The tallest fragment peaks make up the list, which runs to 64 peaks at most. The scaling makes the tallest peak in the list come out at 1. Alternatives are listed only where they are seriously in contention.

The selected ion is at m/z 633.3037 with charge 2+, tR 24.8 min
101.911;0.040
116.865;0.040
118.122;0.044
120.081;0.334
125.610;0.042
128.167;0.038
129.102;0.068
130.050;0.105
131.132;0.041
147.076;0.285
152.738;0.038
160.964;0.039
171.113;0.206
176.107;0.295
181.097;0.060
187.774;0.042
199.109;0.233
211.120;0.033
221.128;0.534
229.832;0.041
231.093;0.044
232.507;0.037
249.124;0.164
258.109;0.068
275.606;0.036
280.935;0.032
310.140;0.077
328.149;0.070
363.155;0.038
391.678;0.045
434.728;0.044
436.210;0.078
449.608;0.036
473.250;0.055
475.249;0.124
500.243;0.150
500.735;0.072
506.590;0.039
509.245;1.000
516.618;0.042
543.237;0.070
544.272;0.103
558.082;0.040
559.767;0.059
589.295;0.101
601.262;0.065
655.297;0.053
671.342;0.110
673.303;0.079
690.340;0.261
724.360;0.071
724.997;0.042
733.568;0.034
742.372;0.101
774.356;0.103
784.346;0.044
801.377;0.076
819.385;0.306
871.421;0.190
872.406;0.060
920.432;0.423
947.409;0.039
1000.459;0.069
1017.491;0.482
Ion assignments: F immonium 120.08, y1-NH3 130.05, y1 147.08, internal-TP-CO 171.11, internal-TP-H2O 181.10, internal-TP 199.11, a2 221.13, b2 249.12, y2-H2O 258.11, internal-PTE-H2O 310.14, internal-PTE 328.15, y4 475.25, y9-H2O++ 500.24, y9-NH3++ 500.74, y9++ 509.25, internal-PTETN 543.24, y10++ 559.77, y5 589.30, y6 690.34, y7-H2O 801.38, y7 819.39, y8 920.43, y9-NH3 1000.46, y9 1017.49
Plausible peptides:
1. FTPTETNKAEQ - 0.99
Formula: C54H84N14O21; Intensity explained: 68%; Taxon: Homo sapiens; Precursor neutral mass: 1264.593 Da; Order not fixed by the main ion series: K8-E10

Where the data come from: The origin of the sample is Homo sapiens. The method of fragmentation was HCD.